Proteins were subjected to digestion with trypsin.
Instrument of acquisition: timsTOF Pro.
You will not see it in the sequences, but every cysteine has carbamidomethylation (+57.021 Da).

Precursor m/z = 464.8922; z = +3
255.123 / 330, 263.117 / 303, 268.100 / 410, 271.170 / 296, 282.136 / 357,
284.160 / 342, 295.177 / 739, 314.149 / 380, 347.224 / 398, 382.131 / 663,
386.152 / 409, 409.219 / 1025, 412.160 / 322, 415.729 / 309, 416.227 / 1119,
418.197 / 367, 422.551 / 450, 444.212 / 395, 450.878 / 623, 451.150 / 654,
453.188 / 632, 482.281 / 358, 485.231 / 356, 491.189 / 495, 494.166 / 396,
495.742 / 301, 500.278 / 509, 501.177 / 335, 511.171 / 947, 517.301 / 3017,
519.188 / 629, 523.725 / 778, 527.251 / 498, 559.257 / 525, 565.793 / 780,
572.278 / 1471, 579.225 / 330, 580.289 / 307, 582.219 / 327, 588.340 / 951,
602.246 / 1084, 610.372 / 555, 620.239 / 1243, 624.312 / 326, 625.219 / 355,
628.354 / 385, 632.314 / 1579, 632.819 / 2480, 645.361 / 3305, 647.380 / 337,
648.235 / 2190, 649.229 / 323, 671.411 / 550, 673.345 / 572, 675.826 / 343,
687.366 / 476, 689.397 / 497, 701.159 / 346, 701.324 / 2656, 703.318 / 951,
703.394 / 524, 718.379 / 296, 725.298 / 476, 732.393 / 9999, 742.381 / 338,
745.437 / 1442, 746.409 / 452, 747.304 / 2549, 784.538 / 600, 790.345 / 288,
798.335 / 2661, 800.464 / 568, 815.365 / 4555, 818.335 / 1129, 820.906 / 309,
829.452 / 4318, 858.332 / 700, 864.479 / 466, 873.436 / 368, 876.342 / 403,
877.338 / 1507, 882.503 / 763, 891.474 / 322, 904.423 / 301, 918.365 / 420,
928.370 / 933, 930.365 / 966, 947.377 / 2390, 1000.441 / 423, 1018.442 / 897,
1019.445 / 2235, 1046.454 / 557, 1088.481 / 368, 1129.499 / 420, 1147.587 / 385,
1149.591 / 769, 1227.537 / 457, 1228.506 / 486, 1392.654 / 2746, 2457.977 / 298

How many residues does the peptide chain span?
12 residues.

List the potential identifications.
* [Acetyl]-SDEHHVEAVTVK, near certain, 99%

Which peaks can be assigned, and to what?
1392.654 (precursor); 747.304 (b6); 947.377 (b8); 648.235 (b5); 632.314 (y11²⁺); 745.437 (y7); 620.239 (a5); 511.171 (b4); 565.793 (y10-H2O²⁺); 523.725 (b9²⁺); 882.503 (y8); 858.332 (b7-H2O); 1046.454 (b9); 864.479 (y8-H2O); 1129.499 (b10-H2O); 876.342 (b7); 347.224 (y3); 628.354 (y6-H2O)
Probably co-isolated: VPSGAASALR, 2+, precursor 464.76. Ions: 284.160 (b3); 517.301 (y5); 588.340 (y6); 645.361 (y7); 732.393 (y8)